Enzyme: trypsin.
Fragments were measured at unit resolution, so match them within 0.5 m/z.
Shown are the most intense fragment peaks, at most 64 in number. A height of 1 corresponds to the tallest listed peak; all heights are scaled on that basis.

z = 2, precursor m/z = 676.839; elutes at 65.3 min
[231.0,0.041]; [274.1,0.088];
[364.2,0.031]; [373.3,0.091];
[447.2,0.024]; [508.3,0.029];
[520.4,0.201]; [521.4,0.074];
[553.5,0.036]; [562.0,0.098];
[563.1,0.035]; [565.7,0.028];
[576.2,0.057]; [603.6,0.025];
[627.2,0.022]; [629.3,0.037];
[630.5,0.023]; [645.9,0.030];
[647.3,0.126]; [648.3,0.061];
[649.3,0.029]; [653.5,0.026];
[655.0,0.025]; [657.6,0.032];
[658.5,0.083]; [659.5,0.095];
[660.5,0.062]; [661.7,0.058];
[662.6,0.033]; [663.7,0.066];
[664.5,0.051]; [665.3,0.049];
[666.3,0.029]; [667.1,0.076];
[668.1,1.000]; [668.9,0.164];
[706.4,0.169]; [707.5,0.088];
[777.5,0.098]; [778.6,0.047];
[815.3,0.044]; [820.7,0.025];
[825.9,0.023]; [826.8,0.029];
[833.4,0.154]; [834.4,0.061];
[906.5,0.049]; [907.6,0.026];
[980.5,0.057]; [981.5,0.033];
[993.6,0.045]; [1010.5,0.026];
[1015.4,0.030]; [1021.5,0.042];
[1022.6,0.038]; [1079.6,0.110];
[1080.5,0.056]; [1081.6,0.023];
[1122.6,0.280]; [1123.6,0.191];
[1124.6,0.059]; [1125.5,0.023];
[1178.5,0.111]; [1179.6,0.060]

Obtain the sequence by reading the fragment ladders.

Precursor m/z = 676.839, charge = 2+, neutral mass = 1351.663 Da.

y series, reading in from the C-terminus, initial value water plus a proton (19.018):
y2 274.1: +255.1 = possibly R + V
y3 373.3: +99.2 = V
y4 520.4: +147.1 = F
y5 706.4: +186.0 = W
y6 777.5: +71.1 = A
y7 906.5: +129.0 = E
y8 1021.5: +115.0 = D
y9 1122.6: +101.1 = T
Spacing between the final y ion and MH+: 230.1 = possibly D + D, or E + T, or M + V

b series, N-terminal residue first, counted from a proton (1.007):
b? 447.2: +446.2 = an unread stretch
b? 576.2: +129.0 = E
b? 647.3: +71.1 = A
b? 833.4: +186.1 = W
b? 980.5: +147.1 = F
b? 1079.6: +99.1 = V
b? 1178.5: +98.9 = V
MH+ less water exceeds the last b ion by 156.2, corresponding to R

Result: [230.1]TDEAWFVVR, incomplete where a mass is shown.

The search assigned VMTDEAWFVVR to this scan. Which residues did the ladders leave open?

VM accounts for the 230.1 gap (calc. 230.109).
Its calculated mass is 1351.659 Da, and the precursor gives 1351.663.

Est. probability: 99%
Matched peaks: 274.1 is y(2) | 373.3 is y(3) | 447.2 is b(4) | 520.4 is y(4) | 521.4 is y(4) 13C | 562.0 is y(9)++ | 576.2 is b(5) | 629.3 is b(6)-H2O | 647.3 is b(6) | 648.3 is b(6) 13C | 668.1 is precursor-H2O++ | 706.4 is y(5) | 707.5 is y(5) 13C | 777.5 is y(6) | 778.6 is y(6) 13C | 815.3 is b(7)-H2O | 833.4 is b(7) | 834.4 is b(7) 13C | 906.5 is y(7) | 907.6 is y(7) 13C | 980.5 is b(8) | 981.5 is b(8) 13C | 1021.5 is y(8) | 1079.6 is b(9) | 1080.5 is b(9) 13C | 1122.6 is y(9) | 1123.6 is y(9) 13C | 1178.5 is b(10) | 1179.6 is b(10) 13C